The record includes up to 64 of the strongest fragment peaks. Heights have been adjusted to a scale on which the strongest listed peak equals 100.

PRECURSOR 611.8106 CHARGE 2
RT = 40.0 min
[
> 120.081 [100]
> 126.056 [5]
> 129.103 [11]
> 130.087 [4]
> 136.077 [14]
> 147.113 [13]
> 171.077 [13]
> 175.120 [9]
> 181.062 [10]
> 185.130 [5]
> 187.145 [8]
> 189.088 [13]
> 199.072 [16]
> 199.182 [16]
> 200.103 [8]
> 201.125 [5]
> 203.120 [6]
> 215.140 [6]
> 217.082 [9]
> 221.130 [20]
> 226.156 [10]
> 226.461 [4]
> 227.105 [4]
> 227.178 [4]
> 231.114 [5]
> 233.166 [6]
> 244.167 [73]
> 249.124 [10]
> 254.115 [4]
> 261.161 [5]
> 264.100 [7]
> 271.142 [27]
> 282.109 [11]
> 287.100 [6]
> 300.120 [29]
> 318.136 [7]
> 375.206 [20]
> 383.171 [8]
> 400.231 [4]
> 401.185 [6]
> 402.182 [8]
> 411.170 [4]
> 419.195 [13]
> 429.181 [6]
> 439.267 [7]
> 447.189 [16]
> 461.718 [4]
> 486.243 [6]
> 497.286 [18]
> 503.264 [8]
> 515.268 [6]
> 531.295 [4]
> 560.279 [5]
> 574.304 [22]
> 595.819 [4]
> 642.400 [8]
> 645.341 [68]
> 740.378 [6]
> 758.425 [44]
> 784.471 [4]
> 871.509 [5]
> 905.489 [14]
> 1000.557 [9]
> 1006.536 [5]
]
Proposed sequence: ESTFLAAQMPK (99%)
Mods: none | Calculated monoisotopic mass: 1221.6064 Da | Intensity explained: 71% | Backbone bonds with an ion: 9 of 10 | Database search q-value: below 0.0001
What each peak is:
y1: 147.113
y2: 244.167
y3: 375.206
y4: 503.264
y5: 574.304
y6: 645.341
y7: 758.425
y8: 905.489
y9: 1006.536
b2: 217.082
b3: 318.136
y1-H2O: 129.103
y1-NH3: 130.087
y2-H2O: 226.156
y4-NH3: 486.243
b2-H2O: 199.072
b3-H2O: 300.120
b4-H2O: 447.189
b5-H2O: 560.279
a2: 189.088
int(LA): 185.130
int(AQ): 200.103
int(TF-CO): 221.130
int(TF-H2O): 231.114
int(FL-CO): 233.166
int(TF): 249.124
int(FL): 261.161
int(AAQ): 271.142
int(AAQM): 402.182
immonium F: 120.081

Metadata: Enzymatic digestion was performed using trypsin. Fragmentation was done with HCD.